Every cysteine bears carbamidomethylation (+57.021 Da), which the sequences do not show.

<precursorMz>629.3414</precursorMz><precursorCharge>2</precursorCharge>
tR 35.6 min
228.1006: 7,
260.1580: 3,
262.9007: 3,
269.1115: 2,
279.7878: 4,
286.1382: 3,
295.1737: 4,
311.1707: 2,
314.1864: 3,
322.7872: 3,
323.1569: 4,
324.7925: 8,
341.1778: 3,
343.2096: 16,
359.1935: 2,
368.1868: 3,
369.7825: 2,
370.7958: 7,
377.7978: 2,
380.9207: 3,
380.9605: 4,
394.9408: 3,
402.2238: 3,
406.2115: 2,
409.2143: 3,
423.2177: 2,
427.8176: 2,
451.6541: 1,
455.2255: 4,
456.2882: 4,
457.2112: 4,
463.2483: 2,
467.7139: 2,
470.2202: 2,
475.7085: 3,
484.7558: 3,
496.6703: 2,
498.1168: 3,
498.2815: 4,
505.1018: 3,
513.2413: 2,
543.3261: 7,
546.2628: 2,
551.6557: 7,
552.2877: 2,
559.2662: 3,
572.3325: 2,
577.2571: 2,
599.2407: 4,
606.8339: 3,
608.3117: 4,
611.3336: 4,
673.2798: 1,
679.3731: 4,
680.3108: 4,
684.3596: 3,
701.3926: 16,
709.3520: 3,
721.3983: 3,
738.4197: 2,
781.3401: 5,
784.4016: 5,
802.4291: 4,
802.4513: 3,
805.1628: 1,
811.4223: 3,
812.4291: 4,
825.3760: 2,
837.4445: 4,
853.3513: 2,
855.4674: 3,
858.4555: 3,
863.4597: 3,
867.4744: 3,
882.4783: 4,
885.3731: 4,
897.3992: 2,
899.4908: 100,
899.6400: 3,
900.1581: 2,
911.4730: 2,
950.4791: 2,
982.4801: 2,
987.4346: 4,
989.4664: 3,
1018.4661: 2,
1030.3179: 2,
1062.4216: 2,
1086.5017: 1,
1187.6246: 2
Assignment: ASSLPTGTSLPAR
Posterior probability: 99%
Modifications: none | Molecular formula: C53H92N16O19 | Precursor mass error: -3.4 ppm | Cleavages seen: 6 of 12 | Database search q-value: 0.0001 | Source protein: SLC3A2 protein (SLC3A2, Q08DL0) | Position in protein: 522-534 | Protein's organism: Bos taurus | Residues whose order the peaks leave open: A1-L4, G7-T8, P11-R13
Ion assignments: [(228.10, "b3-H2O"), (341.18, "b4-H2O"), (343.21, "y3"), (359.19, "b4"), (456.29, "y4"), (498.28, "y10-NH3++"), (543.33, "y5"), (684.36, "y7-NH3"), (701.39, "y7"), (802.45, "y8"), (882.48, "y9-NH3"), (899.49, "y9")]

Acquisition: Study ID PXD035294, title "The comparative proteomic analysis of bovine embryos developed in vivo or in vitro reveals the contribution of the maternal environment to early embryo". The biological material was derived from Bos taurus. Digestion of the proteins employed trypsin. What were the spectra measured on? timsTOF.